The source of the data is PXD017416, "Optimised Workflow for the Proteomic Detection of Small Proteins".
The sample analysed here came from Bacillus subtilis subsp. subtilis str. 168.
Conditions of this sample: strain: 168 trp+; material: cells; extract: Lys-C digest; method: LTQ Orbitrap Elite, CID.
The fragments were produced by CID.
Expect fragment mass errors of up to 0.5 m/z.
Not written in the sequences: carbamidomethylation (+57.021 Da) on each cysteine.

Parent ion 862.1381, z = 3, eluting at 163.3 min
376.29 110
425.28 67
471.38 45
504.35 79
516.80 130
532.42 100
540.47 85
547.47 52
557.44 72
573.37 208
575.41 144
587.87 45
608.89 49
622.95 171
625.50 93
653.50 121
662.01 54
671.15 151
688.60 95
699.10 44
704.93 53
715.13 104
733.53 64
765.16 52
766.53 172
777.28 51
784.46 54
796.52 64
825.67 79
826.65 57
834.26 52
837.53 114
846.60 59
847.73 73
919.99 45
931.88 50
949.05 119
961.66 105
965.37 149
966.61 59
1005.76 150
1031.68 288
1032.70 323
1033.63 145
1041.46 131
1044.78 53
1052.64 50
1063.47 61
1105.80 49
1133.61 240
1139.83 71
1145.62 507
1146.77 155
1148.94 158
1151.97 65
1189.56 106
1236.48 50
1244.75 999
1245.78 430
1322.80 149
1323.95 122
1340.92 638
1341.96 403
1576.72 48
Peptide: no reliable match
Precursor neutral mass: 2583.392 Da